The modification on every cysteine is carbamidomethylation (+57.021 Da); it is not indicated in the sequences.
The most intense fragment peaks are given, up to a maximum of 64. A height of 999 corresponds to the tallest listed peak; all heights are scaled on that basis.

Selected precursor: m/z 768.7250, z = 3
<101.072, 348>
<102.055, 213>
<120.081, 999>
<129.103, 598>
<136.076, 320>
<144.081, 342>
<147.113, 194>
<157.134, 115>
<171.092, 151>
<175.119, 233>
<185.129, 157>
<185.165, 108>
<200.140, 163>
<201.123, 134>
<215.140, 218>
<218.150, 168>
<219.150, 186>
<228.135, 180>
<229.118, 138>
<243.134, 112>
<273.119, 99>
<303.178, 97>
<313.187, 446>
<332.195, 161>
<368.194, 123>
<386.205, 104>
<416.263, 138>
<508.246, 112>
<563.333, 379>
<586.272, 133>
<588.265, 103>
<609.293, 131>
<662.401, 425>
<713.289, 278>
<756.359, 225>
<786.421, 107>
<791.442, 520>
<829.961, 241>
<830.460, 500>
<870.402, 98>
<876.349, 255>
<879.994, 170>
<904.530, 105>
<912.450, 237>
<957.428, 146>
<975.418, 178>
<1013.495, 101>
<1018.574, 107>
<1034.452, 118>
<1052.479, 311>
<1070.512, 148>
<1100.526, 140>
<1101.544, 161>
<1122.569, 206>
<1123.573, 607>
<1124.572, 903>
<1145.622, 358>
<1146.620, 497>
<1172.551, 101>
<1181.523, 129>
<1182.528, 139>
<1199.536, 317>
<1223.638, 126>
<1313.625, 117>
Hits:
1. FVLDHEESLSENLEVFLQR, probability 99%
Mods: none
Precursor mass error: +4.2 ppm
Bonds covered: 11 of 18
Peak annotations: 101.072 = Imm-Q, 102.055 = Imm-E, 120.081 = Imm-F, 175.119 = y1, 219.150 = a2, 303.178 = y2, 416.263 = y3, 563.333 = y4, 662.401 = y5, 791.442 = y6, 870.402 = b7, 904.530 = y7, 957.428 = b8, 1018.574 = y8, 1070.512 = b9

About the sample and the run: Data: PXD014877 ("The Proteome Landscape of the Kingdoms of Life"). Conditions of this sample: organism: Gallus gallus; fraction: high-pH fraction 7. The peptides result from digestion with trypsin. Run on Q Exactive, fragmented with HCD.